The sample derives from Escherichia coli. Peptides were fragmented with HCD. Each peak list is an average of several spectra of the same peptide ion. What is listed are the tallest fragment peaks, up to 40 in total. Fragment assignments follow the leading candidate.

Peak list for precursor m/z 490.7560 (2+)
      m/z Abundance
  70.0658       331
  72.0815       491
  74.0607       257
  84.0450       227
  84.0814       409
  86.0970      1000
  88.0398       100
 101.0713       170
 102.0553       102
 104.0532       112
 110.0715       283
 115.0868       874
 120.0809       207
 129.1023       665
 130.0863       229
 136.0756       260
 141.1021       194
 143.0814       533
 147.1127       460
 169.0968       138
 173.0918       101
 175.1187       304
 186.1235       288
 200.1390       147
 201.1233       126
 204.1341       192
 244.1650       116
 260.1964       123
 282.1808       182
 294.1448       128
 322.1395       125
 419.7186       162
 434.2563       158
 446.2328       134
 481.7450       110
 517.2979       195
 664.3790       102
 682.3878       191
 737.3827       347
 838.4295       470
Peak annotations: [(147.11, "y1"), (260.20, "y2"), (517.30, "y4"), (737.38, "y5"), (838.43, "y6"), (419.72, "y6++"), (143.08, "b2"), (129.10, "y1-H2O"), (130.09, "y1-NH3"), (446.23, "y7-H2O++"), (115.09, "a2"), (173.09, "internal AT"), (294.14, "internal TY[Carbamidomethyl]-CO"), (322.14, "internal TY[Carbamidomethyl]"), (74.06, "imm T"), (84.05, "imm E-H2O"), (84.08, "imm K-NH3"), (86.10, "imm L/I"), (101.07, "imm Q"), (102.06, "imm E"), (136.08, "imm Y")]
Sequence: AATY[Carbamidomethyl]EQIK - 0.99
Modifications: carbamidomethylation on Y4
Formula: C43H69N11O15
Monoisotopic mass: 979.4975 Da
Share of listed intensity explained: 65%
Bond coverage: 5 of 7
Order not shown by the fragments: E5-Q6